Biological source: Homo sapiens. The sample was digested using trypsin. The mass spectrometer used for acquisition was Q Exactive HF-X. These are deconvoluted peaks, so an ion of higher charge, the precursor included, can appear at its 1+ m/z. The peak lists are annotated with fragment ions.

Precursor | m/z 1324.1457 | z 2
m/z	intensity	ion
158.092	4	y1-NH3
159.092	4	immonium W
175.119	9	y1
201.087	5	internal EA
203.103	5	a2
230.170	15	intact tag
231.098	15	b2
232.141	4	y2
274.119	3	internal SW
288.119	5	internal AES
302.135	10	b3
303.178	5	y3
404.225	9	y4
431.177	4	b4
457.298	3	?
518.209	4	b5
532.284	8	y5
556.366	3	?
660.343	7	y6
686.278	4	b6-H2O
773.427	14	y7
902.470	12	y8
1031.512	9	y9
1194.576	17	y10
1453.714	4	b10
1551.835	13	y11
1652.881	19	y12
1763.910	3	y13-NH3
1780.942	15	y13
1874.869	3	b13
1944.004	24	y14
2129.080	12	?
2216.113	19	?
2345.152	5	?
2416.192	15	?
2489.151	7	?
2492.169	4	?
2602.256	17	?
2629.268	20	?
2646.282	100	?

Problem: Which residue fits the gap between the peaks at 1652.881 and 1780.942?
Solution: A gap of 128.061 fits glutamine (Q), residue mass 128.059.

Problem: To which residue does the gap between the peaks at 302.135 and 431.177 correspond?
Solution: Here the gap is 129.042, a match for glutamate (E) with its residue mass of 129.043.

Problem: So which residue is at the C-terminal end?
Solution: The residue is arginine (R).

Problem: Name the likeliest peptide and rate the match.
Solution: TEAESWYQTK[+229.1629]YEELQQTAGR [very strong]

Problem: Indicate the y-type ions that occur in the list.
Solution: y1, y2, y3, y4, y5, y6, y7, y8, y9, y10, y11, y12, y13 and y14.

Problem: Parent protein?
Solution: Keratin, type II cytoskeletal 5 (KRT5, P13647), residues 355 to 374.

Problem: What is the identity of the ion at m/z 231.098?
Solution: m/z 231.098, ion b2, the first 2 residues (TE), charge 1+.